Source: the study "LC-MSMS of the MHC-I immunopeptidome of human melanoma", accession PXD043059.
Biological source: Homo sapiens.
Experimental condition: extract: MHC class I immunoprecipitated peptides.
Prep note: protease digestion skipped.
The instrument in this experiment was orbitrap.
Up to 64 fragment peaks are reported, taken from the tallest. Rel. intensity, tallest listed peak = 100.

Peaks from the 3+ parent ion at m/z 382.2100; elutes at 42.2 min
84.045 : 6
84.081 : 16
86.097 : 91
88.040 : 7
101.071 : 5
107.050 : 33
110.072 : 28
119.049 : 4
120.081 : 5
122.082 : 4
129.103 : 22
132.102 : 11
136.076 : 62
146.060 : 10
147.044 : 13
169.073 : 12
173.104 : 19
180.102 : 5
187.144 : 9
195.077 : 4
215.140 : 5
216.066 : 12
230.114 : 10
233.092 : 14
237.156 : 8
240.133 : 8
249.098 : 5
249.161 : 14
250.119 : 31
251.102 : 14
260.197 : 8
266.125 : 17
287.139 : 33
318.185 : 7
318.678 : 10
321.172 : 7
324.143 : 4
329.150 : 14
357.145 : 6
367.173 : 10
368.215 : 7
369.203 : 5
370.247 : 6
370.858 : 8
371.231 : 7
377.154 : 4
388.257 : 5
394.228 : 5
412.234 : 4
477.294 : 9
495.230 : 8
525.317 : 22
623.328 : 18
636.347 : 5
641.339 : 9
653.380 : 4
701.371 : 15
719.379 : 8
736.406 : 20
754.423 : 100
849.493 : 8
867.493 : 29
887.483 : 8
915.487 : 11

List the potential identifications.
NYLTQHQKI (prob. 0.99)

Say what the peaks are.
132.10 [y1+], 260.20 [y2+], 388.26 [y3+], 525.32 [y4+], 653.38 [y5+], 754.42 [y6+], 370.25 [y3-H2O+], 371.23 [y3-NH3+], 636.35 [y5-NH3+], 318.68 [y5-NH3++], 736.41 [y6-H2O+], 369.20 [y6-NH3++], 849.49 [y7-H2O+], 250.12 [a2+], 187.14 [int LT-CO], 215.14 [int LT], 230.11 [int TQ], 266.13 [int QH], 367.17 [int TQH], 495.23 [int TQHQ], 84.05 [Q-NH3 immonium], 84.08 [K-NH3 immonium], 86.10 [L/I immonium], 101.07 [Q immonium], 110.07 [H immonium], 136.08 [Y immonium]

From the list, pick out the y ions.
y1, y2, y3, y4, y5 and y6.